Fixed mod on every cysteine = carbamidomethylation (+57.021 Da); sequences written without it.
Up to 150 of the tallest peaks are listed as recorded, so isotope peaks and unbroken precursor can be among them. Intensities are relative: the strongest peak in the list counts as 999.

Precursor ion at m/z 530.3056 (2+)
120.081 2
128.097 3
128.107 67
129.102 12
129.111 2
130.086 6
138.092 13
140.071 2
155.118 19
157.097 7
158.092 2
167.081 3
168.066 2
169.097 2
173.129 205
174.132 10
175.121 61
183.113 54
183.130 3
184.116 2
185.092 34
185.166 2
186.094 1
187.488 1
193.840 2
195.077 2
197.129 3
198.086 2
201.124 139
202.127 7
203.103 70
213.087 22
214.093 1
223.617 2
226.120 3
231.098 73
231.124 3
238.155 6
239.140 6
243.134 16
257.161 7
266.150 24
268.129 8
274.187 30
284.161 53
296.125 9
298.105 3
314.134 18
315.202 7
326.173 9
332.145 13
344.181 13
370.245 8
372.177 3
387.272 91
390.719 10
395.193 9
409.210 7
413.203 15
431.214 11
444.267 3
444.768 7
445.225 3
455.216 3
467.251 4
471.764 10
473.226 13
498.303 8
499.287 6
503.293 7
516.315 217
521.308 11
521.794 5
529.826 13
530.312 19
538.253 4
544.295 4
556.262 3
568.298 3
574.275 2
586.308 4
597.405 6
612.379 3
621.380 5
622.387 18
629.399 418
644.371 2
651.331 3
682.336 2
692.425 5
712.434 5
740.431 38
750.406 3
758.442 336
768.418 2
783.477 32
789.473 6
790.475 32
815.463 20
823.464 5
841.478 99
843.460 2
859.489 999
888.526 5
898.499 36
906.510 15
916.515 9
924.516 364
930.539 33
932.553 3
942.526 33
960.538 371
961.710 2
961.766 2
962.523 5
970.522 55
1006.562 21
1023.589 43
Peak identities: y1 (175.12) | y2 (274.19) | y3 (387.27) | y4 (516.32) | y5 (629.40) | y5++ (315.20) | y6 (758.44) | y7 (859.49) | y8 (960.54) | b2 (201.12) | b4 (431.21) | b5 (544.30) | y1-NH3 (158.09) | y2-NH3 (257.16) | y3-NH3 (370.25) | y4-H2O (498.30) | y4-NH3 (499.29) | y6-H2O (740.43) | y7-H2O (841.48) | y8-H2O (942.53) | y8-H2O++ (471.76) | b2-H2O (183.11) | b3-H2O (284.16) | b4-H2O (413.20) | b7-H2O (768.42) | a2 (173.13) | precursor-NH3++ (521.79) | internal TT-H2O (185.09) | internal TT (203.10) | internal TE-H2O (213.09) | internal TE (231.10) | internal EL (243.13) | internal TTE-H2O (314.13) | internal TEL-H2O (326.17) | internal TTE (332.15) | internal TEL (344.18) | internal ELE (372.18) | internal TELE (473.23) | a2 M+1 (174.13) | b2-H2O M+1 (184.12) | internal TT-H2O M+1 (186.09) | b2 M+1 (202.13)
Candidates:
- VTTELELVR, probability 99%
Mods: none
Molecular formula: C46H82N12O16
Calculated mass: 1058.5972 Da
Matched intensity: 77%
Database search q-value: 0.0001
Neutral mass: 1058.597 Da

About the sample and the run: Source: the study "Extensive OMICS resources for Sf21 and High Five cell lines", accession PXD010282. The study covers Spodoptera frugiperda and Trichoplusia ni. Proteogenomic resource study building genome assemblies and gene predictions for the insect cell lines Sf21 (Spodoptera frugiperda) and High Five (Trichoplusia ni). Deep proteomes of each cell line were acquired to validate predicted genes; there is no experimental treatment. Recorded for this sample: strain: High Five; material: cells; extract: tryptic peptides, high pH reversed-phase prefractionated; method: MaxQuant Andromeda peak list, HCD FTMS. Cleavage enzyme: trypsin. Fragment peaks have been charge-reduced to 1+ wherever their charge could be determined.